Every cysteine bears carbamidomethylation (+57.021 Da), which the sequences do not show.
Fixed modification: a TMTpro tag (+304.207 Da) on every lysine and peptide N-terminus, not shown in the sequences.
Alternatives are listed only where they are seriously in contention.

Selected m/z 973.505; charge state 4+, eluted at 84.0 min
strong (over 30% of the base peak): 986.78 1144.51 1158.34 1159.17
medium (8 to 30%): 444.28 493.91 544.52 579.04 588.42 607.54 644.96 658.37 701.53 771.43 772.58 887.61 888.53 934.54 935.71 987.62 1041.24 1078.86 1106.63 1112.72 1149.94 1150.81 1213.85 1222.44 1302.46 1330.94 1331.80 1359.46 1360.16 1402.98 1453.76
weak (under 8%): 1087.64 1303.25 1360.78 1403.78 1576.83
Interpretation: ALVIGEVTSGGCQPPQTYHVDDTNLYLTIPTAR (prob. 0.90)
Modified residues: only the fixed ones
Theoretical neutral mass: 3889.9845 Da
Matched intensity: 55%
Bonds covered: 14 of 32
From protein: Retinol-binding protein 3 (RBP3, P10745)
Residues: 1164-1196
Organism: Homo sapiens
Neutral mass: 3889.991 Da
Order not fixed by the main ion series: A1-V3, G5-E6, P14-L25, T28-I29, P30-R33
Labelled peaks:
y4: 444.28
b7²⁺: 493.91
b8²⁺: 544.52
b3: 588.42
b11²⁺: 644.96
y6: 658.37
b4: 701.53
y7: 771.43
b6: 887.61
b6 iso1: 888.53
y8: 934.54
y25³⁺: 935.71
b7: 986.78
b7 iso1: 987.62
b8: 1087.64
y20²⁺: 1158.34
y21²⁺: 1222.44
y22²⁺: 1302.46
y23²⁺: 1330.94
y24²⁺: 1359.46
y12-NH3: 1360.78
y25²⁺: 1402.98
b13: 1576.83

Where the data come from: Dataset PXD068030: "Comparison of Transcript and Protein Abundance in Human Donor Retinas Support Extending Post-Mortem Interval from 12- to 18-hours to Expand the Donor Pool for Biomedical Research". Species sampled: Homo sapiens. The sample: material: retina (macular punch inferior to fovea); mixed in multiplex: post-mortem interval 12 h and 18 h, 7 donors; fraction: high pH fraction 27% acetonitrile. Protein digestion was performed with trypsin. The fragmentation method was CID, and the measurements were made on Orbitrap Eclipse. MS2 resolution: low (0.5 m/z tolerance).